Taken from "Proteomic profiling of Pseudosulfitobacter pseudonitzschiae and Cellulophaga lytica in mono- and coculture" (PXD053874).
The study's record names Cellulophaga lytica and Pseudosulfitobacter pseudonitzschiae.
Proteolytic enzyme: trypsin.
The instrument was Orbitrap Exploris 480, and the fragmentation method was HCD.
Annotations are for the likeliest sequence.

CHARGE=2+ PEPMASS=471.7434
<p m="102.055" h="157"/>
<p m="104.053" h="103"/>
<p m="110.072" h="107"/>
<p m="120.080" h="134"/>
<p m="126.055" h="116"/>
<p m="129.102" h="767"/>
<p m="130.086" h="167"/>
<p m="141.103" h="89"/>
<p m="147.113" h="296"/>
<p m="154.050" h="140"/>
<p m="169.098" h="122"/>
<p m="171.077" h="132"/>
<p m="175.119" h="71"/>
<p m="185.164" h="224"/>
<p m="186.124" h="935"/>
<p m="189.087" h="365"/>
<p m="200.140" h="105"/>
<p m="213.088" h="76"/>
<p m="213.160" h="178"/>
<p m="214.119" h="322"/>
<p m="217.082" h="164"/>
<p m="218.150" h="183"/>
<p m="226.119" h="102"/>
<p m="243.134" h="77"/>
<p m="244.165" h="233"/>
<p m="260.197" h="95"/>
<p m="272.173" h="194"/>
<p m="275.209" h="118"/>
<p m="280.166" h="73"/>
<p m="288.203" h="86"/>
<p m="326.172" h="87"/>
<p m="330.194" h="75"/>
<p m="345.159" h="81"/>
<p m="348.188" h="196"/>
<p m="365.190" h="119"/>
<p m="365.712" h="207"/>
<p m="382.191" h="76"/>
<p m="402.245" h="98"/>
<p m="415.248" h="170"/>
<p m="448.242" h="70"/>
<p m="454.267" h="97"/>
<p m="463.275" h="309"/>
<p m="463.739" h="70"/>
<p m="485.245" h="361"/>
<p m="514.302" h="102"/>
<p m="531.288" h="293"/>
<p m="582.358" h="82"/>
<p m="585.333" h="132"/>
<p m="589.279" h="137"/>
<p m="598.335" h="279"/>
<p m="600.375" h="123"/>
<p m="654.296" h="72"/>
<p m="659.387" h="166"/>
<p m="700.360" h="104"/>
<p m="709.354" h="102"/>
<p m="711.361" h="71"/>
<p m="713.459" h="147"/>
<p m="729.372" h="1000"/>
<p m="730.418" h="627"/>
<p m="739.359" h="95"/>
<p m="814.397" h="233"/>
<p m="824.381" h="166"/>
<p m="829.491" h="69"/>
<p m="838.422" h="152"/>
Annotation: y1 at 147.113; y4 at 348.188; y5 at 485.245; y6 at 598.335; y7 at 729.372; y7++ at 365.190; b2 at 214.119; b3 at 345.159; y1-H2O at 129.102; y1-NH3 at 130.086; y7-H2O at 711.361; a2 at 186.124; internal MIH at 382.191; immonium M at 104.053; immonium H at 110.072
Assignment: NVMIHGGSK
Est. probability: 0.90
Other contenders: nothing close
Molecular formula: C39H67N13O12S
Theoretical neutral mass: 941.4753 Da
Intensity explained: 40%
Bonds covered: 5 of 8
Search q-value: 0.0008
Protein: Trk system potassium uptake protein TrkA (Celly_0645, F0RB78)
Residues: 234-242
Organism: Cellulophaga lytica
Measured neutral mass: 941.472 Da
Order not shown by the fragments: N1-V2, G6-S8